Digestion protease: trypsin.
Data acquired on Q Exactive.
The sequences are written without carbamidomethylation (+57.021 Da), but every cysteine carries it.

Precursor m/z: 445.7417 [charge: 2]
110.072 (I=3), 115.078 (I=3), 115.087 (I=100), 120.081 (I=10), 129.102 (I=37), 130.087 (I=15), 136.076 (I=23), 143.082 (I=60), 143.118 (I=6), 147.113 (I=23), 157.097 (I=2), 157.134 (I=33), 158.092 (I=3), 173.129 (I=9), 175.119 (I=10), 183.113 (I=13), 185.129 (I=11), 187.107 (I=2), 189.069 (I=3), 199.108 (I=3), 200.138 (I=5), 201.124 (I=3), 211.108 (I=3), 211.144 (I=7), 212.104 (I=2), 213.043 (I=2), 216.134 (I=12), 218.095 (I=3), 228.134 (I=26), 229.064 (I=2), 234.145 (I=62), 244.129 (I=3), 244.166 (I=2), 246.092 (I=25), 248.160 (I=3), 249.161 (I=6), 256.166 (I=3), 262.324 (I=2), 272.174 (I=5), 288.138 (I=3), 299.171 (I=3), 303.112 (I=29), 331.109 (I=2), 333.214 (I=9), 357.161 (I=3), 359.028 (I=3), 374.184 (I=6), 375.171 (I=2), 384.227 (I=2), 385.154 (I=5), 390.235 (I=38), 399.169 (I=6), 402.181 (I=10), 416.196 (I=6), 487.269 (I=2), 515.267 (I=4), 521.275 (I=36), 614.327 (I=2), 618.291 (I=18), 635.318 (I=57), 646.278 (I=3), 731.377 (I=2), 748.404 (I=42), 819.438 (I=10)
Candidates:
#1 AALNMGVSK (firm)
Mods: none
Calculated mass: 889.4691 Da
Bonds covered: 8 of 8
Observed mass: 889.469 Da
Peak identities:
| m/z | ion |
|---|---|
| 147.113 | y1 |
| 234.145 | y2 |
| 333.214 | y3 |
| 390.235 | y4 |
| 521.275 | y5 |
| 635.318 | y6 |
| 748.404 | y7 |
| 819.438 | y8 |
| 143.082 | b2 |
| 256.166 | b3 |
| 129.102 | y1-H2O |
| 130.087 | y1-NH3 |
| 216.134 | y2-H2O |
| 187.107 | y4-NH3++ |
| 618.291 | y6-NH3 |
| 731.377 | y7-NH3 |
| 115.087 | a2 |
| 157.097 | int(GV) |
| 157.134 | int(AL-CO) |
| 185.129 | int(AL) |
| 189.069 | int(MG) |
| 200.138 | int(LN-CO) |
| 218.095 | int(NM-CO) |
| 228.134 | int(LN) |
| 244.129 | int(GVS) |
| 246.092 | int(NM) |
| 288.138 | int(MGV) |
| 299.171 | int(ALN) |
| 303.112 | int(NMG) |
| 375.171 | int(MGVS) |
| 402.181 | int(NMGV) |
| 416.196 | int(LNMG) |